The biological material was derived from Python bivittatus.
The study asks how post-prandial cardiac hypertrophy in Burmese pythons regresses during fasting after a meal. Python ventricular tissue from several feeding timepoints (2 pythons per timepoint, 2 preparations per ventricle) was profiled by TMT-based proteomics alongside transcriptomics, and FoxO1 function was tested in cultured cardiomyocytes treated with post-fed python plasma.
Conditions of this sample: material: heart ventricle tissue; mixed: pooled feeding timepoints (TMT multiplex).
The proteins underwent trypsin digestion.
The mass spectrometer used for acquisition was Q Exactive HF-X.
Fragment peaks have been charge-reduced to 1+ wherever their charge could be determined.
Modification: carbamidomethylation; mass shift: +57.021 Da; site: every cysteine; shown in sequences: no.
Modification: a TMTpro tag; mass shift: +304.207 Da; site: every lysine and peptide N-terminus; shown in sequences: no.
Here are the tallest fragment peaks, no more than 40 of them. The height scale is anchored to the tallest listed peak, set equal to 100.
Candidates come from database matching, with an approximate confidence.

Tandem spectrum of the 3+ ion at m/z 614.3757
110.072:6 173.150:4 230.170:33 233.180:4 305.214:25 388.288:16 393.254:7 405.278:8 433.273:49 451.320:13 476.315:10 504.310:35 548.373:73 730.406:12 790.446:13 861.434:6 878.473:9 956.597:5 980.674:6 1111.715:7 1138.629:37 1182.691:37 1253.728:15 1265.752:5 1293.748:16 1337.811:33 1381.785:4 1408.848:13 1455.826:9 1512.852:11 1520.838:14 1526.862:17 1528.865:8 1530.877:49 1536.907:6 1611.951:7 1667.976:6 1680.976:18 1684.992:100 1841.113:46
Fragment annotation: y1 +K at 451.32, y2 +P at 548.37, y3 +K at 980.67, y4 +M at 1111.72, y6 +PE at 1337.81, y7 +A at 1408.85, b1 +Q at 433.27, b2 +A at 504.31, b4 +PE at 730.41, b6 +MK at 1293.75, a1 at 405.28, a2 at 476.32, a6 at 1265.75, p at 1841.11, int PEMK at 790.45, intact tag at 305.21
Leading candidate: QAPEMKPK (prob. 0.99)
Modifications: only the fixed ones | Formula: C64[13C]21H144N14[15N]6O21S | Monoisotopic mass: 1840.1062 Da | Error: -0.5 ppm | Backbone bonds with an ion: 6 of 7 | Source protein: Perilipin (LOC103068007, A0A9F2WB72) | Location: 331-338